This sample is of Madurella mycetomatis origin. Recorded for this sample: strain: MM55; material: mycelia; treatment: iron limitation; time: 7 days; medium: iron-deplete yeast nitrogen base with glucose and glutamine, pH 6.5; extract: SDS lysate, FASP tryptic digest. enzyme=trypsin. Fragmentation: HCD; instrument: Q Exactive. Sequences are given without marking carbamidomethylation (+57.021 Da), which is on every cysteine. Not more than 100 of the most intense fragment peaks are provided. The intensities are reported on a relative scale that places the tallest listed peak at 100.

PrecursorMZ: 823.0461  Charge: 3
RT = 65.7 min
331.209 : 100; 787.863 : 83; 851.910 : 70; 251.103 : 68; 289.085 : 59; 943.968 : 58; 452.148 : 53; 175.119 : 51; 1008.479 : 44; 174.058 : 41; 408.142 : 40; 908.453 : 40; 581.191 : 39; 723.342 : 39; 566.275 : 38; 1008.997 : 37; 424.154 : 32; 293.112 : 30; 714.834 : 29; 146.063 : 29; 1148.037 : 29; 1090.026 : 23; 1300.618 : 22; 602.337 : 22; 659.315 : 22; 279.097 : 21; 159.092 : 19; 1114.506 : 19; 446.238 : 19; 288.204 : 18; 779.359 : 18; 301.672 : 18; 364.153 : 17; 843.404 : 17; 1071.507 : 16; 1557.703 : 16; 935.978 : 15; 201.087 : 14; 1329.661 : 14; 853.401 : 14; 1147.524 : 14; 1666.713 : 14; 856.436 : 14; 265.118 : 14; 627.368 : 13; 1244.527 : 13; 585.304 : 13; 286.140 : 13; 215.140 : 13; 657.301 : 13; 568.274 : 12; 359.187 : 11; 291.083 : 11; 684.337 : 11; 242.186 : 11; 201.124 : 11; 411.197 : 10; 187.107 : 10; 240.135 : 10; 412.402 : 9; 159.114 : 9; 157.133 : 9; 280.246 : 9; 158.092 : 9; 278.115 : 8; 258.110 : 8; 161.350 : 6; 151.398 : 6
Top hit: [+42.0106]-MDYEALKEQWGEVEDRDGVR 0.99
Modified residues: acetylation on the N-terminus
Precursor mass error: +1.7 ppm
Share of listed intensity explained: 72%
Protein: Protein transport protein SEC23 (MMYC01_205844, A0A175W4P8)
Organism: Madurella mycetomatis
Residues the ladder does not order: G11-E14, G18-V19
Peak labels: 146.063 a1, 158.092 y1-NH3, 159.092 imm W, 174.058 b1, 175.119 y1, 201.087 EA internal, 242.186 LK internal, 251.103 DY-CO internal, 258.110 EQ internal, 265.118 YE-CO internal, 279.097 DY internal, 286.140 GEV internal, 289.085 b2, 293.112 YE internal, 301.672 y5++, 331.209 y3, 359.187 y6++, 364.153 YEA internal, 408.142 DYE internal, 424.154 a3, 446.238 y4, 452.148 b3, 566.275 y10++, 581.191 b4, 602.337 y5, 659.315 y11++, 714.834 y12-NH3++, 723.342 y12++, 787.863 y13++, 843.404 y14-NH3++, 851.910 y14++, 908.453 y15++, 943.968 y16++, 1090.026 y18++, 1114.506 y10-NH3, 1557.703 y13-NH3